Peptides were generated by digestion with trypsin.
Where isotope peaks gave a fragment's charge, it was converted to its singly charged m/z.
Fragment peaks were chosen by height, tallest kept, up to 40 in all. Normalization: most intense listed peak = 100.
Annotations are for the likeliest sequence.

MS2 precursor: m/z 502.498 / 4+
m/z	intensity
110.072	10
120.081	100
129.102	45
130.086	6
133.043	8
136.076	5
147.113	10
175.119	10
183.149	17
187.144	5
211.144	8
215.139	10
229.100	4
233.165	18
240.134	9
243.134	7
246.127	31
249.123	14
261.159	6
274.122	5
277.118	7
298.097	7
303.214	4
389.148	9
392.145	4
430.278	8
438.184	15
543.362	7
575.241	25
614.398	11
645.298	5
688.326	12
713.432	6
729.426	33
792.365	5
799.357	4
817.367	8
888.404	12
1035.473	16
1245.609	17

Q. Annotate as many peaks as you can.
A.
y1 +K	147.113
y3 +C(+57.02)M	438.184
y4 +H	575.241
y5 +I	688.326
y6 +E	817.367
y7 +A	888.404
y8 +F	1035.473
y10 +PI	1245.609
b2 +IF	261.159
y1-H2O	129.102
y1-NH3	130.086
y6-H2O	799.357
a2	233.165
internal PI-CO	183.149
internal PI	211.144
internal EI-CO	215.139
internal EI	243.134
internal FE-CO	249.123
internal FE	277.118
internal HC(+57.02)	298.097
internal FED	392.145
Imm-H	110.072
Imm-F	120.081
Imm-C(cam)	133.043

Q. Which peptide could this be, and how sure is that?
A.
- IFEDEKPIFAEIHC(+57.02)MK (prob. 0.99)

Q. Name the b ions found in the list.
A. b2.

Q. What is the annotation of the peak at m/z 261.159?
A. The ion b2 accounts for m/z 261.159: the first 2 residues (IF), charge 1+.

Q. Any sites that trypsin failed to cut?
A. No missed cleavages.